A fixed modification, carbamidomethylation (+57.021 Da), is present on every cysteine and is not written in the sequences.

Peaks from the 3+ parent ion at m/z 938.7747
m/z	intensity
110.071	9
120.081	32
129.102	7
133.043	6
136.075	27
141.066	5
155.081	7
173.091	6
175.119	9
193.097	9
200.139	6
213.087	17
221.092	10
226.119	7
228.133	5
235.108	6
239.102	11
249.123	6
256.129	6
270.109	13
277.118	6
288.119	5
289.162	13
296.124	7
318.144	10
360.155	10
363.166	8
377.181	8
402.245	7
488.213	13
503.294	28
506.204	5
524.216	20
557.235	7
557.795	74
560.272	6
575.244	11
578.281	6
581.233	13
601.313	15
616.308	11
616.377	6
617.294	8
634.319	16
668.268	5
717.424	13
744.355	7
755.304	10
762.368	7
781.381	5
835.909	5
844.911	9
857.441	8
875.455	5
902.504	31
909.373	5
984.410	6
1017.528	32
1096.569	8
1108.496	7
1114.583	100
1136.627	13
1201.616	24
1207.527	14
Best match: ATTFNVFESQ(+0.98)PDFQSPN(+0.98)GQTITINR, probability 85%; else ATTFNVFESQPDFQSPN(+0.98)GQTITINR picked at isotope +1, probability 10%
Either deamidation, or the instrument picked a heavier isotope.
Precursor error: -4.3 ppm; Backbone bonds with an ion: 14 of 24; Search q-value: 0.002; Measured neutral mass: 2813.302 Da; Residues whose order the peaks leave open: A1-T2, T3-V6, E8-Q10, P11-Q14, G18-Q19
Peak annotations, taking the likeliest candidate: 175.119 is y1, 289.162 is y2, 402.245 is y3, 503.294 is y4, 616.377 is y5, 717.424 is y6, 902.504 is y8, 1017.528 is y9, 1114.583 is y10, 557.795 is y10++, 1201.616 is y11, 601.313 is y11++, 844.911 is y15++, 173.091 is b2, 634.319 is b6, 781.381 is b7, 1096.569 is y10-H2O, 835.909 is y15-H2O++, 155.081 is b2-H2O, 256.129 is b3-H2O, 616.308 is b6-H2O, 617.294 is b6-NH3, 1108.496 is b10-H2O, 200.139 is internal IN-CO, 213.087 is internal PD, 228.133 is internal IN, 249.123 is internal TF, 270.109 is internal PN(+0.98)G, 277.118 is internal FE, 360.155 is internal PDF, 363.166 is internal TFN, 488.213 is internal PDFQ, 575.244 is internal PDFQS, 120.081 is F immonium

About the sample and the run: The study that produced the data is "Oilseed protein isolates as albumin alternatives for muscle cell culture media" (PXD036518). Sample conditions: organism: Brassica napus; material: rapeseed protein isolate; extract: alkaline extraction, acid precipitation, soluble at pH 7.2, ultrafiltration 3 kDa. Proteins were cut into peptides with trypsin. How were the spectra acquired? On Orbitrap Exploris 480, using HCD.